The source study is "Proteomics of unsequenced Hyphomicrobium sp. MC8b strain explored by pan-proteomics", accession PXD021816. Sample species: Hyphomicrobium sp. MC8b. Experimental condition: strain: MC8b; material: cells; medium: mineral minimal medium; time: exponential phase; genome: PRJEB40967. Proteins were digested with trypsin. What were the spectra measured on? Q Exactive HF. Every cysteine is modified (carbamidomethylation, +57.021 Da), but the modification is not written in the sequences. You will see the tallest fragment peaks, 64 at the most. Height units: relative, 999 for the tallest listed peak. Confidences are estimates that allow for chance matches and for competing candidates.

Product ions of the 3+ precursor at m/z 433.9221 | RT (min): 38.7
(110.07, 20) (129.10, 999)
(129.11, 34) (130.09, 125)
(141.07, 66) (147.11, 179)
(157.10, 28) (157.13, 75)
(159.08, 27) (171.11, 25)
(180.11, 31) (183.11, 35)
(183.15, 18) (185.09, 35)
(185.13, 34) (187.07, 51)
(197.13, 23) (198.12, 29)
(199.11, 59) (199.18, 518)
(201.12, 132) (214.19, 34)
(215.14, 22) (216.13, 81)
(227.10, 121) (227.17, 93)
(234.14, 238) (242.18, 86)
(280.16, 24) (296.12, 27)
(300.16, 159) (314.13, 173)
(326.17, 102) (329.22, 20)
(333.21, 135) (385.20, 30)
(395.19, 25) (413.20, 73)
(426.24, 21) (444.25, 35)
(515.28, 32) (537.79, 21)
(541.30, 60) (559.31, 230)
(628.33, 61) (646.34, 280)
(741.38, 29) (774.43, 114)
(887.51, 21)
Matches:
- LLADLKSPEVSK | very strong
PTMs: none; Molecular formula: C58H102N14O19; Calculated mass: 1298.7446 Da; Error: -0.1 ppm; Share of listed intensity explained: 87%; Protein: 2OG-Fe(II) oxygenase superfamily protein (SAMN04488557_3222, A0A1I7NSG9); Location: 67-78; Stretches of unproven order: A3-D4, P8-E9
Identified fragments: {"147.11": "y1 +K", "234.14": "y2 +S", "333.21": "y3 +V", "559.31": "y5 +PE", "280.16": "y5 2+", "646.34": "y6 +S", "774.43": "y7 +K", "887.51": "y8 +L", "227.17": "b2 +LL", "129.10": "y1-H2O", "130.09": "y1-NH3", "216.13": "y2-H2O", "444.25": "y4-H2O", "541.30": "y5-H2O", "628.33": "y6-H2O", "199.18": "a2", "157.10": "int. SP-CO", "157.13": "int. LA-CO", "159.08": "int. AD-CO", "185.09": "int. SP", "185.13": "int. LA", "187.07": "int. AD", "199.11": "int. PE-CO", "227.10": "int. PE", "242.18": "int. LK", "296.12": "int. SPE-H2O", "300.16": "int. LAD", "314.13": "int. SPE", "326.17": "int. PEV", "329.22": "int. LKS", "413.20": "int. SPEV"}